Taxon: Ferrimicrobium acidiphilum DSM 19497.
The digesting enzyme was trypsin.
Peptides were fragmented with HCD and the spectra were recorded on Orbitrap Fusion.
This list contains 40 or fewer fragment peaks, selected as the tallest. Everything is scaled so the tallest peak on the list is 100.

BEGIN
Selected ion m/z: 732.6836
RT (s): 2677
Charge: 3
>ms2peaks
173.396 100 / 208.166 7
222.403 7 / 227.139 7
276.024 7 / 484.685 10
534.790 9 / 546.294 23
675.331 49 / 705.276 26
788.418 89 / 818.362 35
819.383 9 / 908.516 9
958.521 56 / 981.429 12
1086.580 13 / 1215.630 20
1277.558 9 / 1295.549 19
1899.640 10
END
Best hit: VDDPDYLYEQGILEELER, confident
Elemental formula: C97H146N22O36; Error: +0.9 ppm; Share of listed intensity explained: 68%; Backbone bonds with an ion: 9 of 17; Protein: tRNA threonylcarbamoyladenosine biosynthesis protein TsaE (tsaE, A0A0D8FX79); Taxon: Ferrimicrobium acidiphilum; Precursor neutral mass: 2195.029 Da; Order not shown by the fragments: V1-Y6, E15-R18
Interpreted peaks:
534.79  y(9)-H2O^2+
546.29  y(4)
675.33  y(5)
705.28  b(6)
788.42  y(6)
818.36  b(7)
958.52  y(8)
981.43  b(8)
1086.58  y(9)
1215.63  y(10)
1277.56  b(11)-H2O
1295.55  b(11)